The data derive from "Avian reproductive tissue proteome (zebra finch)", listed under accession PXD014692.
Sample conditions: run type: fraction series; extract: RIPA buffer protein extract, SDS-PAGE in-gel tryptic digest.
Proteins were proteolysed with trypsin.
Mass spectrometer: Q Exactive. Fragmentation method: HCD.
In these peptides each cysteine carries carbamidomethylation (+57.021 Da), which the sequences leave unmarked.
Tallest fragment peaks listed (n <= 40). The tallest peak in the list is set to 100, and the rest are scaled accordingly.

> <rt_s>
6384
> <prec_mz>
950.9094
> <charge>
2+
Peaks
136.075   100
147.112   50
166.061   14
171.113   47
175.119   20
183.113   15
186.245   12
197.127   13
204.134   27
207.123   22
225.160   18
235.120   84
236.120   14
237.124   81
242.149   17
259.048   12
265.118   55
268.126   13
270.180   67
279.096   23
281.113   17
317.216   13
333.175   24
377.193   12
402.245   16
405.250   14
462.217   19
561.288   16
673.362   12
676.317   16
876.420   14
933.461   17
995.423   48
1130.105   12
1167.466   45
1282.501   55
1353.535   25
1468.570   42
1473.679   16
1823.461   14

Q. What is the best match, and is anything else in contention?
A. LGVYDADGDGDFDVEDAK [0.99]

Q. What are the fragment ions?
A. 136.08 is imm. Y, 147.11 is y1, 171.11 is b2, 270.18 is b3, 279.10 is internal YD, 333.18 is y3, 462.22 is y4, 561.29 is y5, 676.32 is y6, 995.42 is y9, 1167.47 is y11, 1282.50 is y12, 1353.54 is y13, 1468.57 is y14

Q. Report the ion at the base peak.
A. The ion imm. Y gives the peak at m/z 136.075; it corresponds to the immonium ion of tyrosine.

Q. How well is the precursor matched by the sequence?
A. The error is +1.7 ppm relative to the theoretical m/z of 950.9078.